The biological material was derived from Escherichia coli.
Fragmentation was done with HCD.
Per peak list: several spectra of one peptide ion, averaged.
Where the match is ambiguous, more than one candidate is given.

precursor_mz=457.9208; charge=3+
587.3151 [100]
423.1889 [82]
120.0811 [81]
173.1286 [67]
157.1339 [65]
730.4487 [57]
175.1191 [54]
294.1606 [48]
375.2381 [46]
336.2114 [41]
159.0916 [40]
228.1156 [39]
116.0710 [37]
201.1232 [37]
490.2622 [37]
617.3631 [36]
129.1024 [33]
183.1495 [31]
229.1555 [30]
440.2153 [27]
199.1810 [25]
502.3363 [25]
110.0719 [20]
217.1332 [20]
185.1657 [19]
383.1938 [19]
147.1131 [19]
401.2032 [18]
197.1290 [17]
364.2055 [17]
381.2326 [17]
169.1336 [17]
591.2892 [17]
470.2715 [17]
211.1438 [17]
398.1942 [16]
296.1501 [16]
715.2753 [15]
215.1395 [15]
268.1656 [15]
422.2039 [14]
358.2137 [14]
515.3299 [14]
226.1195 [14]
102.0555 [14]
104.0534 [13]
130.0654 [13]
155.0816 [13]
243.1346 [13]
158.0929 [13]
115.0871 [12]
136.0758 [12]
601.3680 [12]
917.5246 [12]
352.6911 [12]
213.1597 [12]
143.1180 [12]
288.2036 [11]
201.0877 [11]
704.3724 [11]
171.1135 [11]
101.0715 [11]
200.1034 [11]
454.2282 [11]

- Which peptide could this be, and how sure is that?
  SIEALASLPDSLR
ID confidence: high
Other contenders: none

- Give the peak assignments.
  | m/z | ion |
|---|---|
| 175.1191 | y(1) |
| 288.2036 | y(2) |
| 375.2381 | y(3) |
| 490.2622 | y(4) |
| 587.3151 | y(5) |
| 294.1606 | y(5)++ |
| 201.1232 | b(2) |
| 401.2032 | b(4) |
| 158.0929 | y(1)-NH3 |
| 383.1938 | b(4)-H2O |
| 173.1286 | a(2) |
| 102.0555 | Imm-E |